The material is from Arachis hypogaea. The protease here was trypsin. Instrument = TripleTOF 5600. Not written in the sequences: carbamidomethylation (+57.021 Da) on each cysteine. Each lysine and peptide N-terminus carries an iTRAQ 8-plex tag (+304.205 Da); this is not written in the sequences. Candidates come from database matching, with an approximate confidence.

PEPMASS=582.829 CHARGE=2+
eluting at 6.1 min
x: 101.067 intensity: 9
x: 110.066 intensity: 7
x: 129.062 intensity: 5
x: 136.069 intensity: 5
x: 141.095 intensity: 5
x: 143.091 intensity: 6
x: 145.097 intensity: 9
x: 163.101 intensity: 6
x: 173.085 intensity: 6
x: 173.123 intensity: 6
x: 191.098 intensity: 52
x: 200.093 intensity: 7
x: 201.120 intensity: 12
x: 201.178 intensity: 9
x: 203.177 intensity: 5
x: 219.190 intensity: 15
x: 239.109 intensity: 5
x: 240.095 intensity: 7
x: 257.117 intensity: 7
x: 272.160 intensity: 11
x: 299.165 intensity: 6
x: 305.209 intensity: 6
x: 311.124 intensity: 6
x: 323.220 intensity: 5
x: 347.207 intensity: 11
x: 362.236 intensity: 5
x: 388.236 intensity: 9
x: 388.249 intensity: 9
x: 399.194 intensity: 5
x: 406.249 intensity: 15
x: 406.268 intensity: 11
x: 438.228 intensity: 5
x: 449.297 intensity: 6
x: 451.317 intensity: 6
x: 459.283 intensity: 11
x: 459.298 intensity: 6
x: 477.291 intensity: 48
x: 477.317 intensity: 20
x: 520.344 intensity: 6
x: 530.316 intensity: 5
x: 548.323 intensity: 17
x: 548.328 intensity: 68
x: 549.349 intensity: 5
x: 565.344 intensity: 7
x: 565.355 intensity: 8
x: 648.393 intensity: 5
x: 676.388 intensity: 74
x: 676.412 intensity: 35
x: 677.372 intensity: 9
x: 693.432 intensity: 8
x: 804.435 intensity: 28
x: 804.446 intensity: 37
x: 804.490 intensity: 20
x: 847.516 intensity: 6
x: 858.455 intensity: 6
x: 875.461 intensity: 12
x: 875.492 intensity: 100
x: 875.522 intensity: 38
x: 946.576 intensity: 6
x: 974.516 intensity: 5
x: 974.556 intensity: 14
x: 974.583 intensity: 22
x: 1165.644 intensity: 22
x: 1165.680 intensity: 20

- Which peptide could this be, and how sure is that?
  TAAQQAVTA
Reliability: almost certain

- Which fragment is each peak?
  b6 = 875.49; b4 = 676.39; b3 = 548.33; y2 = 191.10; b2 = 477.29; b5 = 804.45; b7 = 974.56; int(VT) = 201.12; b1 = 406.27; y3-H2O = 272.16; b2-H2O = 459.28; a3 = 520.34; whole tag = 305.21; b6-NH3 = 858.46; a2 = 449.30; b3-H2O = 530.32; a4 = 648.39; int(AAQQ) = 399.19